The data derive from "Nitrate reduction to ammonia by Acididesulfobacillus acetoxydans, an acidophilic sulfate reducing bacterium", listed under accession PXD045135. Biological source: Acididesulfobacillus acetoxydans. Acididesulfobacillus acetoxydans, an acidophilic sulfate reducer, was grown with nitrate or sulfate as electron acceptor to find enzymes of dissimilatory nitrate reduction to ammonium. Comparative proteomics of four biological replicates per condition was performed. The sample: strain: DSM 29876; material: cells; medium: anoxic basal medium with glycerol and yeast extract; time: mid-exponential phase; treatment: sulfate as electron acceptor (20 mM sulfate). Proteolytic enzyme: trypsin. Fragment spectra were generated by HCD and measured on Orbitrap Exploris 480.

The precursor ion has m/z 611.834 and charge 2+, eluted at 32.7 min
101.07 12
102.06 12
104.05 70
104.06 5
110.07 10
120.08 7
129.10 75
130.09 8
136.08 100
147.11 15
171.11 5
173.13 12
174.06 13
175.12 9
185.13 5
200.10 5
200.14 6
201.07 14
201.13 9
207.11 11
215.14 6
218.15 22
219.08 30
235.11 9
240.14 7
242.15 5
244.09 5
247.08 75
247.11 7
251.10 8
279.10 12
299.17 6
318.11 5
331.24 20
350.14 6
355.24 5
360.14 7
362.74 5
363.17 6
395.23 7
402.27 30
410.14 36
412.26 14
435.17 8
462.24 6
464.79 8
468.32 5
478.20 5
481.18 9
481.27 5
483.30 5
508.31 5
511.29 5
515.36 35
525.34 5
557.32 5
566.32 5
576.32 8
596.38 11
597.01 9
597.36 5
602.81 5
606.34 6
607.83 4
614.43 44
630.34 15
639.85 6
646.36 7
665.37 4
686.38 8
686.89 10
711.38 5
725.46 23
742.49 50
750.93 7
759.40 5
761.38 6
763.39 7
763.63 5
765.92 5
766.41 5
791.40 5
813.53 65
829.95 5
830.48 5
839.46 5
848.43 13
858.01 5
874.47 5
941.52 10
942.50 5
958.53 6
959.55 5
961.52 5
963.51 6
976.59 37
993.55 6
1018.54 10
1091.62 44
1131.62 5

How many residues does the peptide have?
Peptide length = 11 residues.

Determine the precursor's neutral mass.
Applying (m/z − 1.00728) × 2 yields 1221.653 Da.

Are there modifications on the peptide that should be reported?
None to report.

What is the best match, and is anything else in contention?
MDYAQVLALAK (high)

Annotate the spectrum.
Q immonium at 101.07 | M immonium at 104.05 | y1-18 at 129.10 | y1-17 at 130.09 | Y immonium at 136.08 | y1 at 147.11 | internal LA at 185.13 | internal AQ at 200.10 | y2-18 at 200.14 | y2-17 at 201.13 | internal YA-28 at 207.11 | y2 at 218.15 | a2 at 219.08 | internal YA at 235.11 | b2 at 247.08 | internal DY-28 at 251.10 | internal DY at 279.10 | internal AQV at 299.17 | y3 at 331.24 | internal DYA at 350.14 | internal YAQ at 363.17 | y4 at 402.27 | b3 at 410.14 | internal AQVL at 412.26 | internal YAQV at 462.24 | internal DYAQ at 478.20 | b4 at 481.18 | y5 at 515.36 | y6 at 614.43 | y7-17 at 725.46 | y7 at 742.49 | y8 at 813.53 | y9-17 at 959.55 | y9 at 976.59 | y10 at 1091.62
Likely also present: KSLEEVEQKLGALGLGFRKPED (4+), giving y3 at 360.14 | b6 at 686.38 | y6 at 791.40 | y7 at 848.43 | y8 at 961.52 | y9 at 1018.54 | y10 at 1131.62